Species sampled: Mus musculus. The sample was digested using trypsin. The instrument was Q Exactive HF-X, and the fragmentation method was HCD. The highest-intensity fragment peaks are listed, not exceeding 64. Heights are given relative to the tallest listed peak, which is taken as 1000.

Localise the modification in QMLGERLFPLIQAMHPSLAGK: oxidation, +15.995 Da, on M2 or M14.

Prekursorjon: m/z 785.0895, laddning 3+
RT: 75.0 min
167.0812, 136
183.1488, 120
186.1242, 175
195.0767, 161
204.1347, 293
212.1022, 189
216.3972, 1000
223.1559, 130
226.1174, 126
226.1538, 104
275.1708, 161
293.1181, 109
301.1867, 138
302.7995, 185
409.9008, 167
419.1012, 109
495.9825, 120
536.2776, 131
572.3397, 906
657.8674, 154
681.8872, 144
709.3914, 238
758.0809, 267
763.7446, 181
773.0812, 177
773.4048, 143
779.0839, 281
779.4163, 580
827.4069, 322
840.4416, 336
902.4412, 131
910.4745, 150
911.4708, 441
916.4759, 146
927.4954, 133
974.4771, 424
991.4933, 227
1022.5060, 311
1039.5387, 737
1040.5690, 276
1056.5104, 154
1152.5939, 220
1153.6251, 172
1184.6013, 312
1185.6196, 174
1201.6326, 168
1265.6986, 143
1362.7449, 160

Localized to M2: QM[Oxidation]LGERLFPLIQAMHPSLAGK. y8+ at 840.4416, y9+ at 911.4708 and y10+ at 1039.5387 will fit M2 but will not fit M14.

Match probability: 99%
Fragment ions:
572.3397 y6+
1039.5387 y10+
779.4163 prec-NH3+++
911.4708 y9+
974.4771 b8-NH3+
840.4416 y8+
827.4069 b7-NH3+
1184.6013 b10-NH3+
1022.5060 y10-NH3+
204.1347 y2+
779.0839 prec-H2O+++
709.3914 y7+
991.4933 b8+
212.1022 b2-CH4SO+
186.1242 y2-H2O+
1201.6326 b10+
275.1708 y3+
1362.7449 y13+
657.8674 b11++
681.8872 y13++
1265.6986 y12+
536.2776 b9-NH3++